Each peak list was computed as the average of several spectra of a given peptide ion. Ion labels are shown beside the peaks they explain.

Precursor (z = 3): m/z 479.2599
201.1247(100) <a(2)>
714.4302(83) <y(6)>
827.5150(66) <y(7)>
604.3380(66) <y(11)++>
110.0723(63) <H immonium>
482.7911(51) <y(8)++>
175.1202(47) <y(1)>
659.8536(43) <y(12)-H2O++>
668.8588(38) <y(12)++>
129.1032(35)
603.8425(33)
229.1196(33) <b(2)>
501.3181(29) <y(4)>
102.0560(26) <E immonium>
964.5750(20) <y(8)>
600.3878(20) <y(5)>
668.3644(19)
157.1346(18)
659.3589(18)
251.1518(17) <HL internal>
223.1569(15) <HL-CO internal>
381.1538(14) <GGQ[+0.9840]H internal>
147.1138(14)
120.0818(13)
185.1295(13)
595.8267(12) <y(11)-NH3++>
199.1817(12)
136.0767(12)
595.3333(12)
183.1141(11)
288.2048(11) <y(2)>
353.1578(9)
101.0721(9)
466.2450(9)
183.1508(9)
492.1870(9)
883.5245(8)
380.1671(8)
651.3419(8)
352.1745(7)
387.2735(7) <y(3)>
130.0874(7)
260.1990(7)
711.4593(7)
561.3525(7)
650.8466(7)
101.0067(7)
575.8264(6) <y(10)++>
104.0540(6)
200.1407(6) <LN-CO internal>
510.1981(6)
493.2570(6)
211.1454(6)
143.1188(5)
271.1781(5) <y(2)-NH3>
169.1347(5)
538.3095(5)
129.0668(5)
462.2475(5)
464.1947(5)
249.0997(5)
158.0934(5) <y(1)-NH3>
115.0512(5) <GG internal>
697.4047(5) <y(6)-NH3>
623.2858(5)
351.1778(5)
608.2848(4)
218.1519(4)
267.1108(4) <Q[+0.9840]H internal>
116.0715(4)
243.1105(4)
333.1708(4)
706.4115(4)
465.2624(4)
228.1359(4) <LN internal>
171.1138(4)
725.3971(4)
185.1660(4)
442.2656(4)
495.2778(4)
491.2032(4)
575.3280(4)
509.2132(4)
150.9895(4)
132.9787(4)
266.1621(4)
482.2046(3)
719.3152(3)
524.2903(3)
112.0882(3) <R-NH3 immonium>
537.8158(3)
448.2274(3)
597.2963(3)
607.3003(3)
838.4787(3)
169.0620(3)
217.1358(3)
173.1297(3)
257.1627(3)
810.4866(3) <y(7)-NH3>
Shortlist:
* VEGGQ[+0.9840]HLNVNVLR (confidence 99%)
Molecular formula: C61H102N20O20; Cleavages seen: 11 of 12; From protein: Autonomous glycyl radical cofactor (grcA, P68066); Protein's organism: Escherichia coli

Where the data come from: The sample material stems from Escherichia coli. The technique used to fragment the peptides was HCD.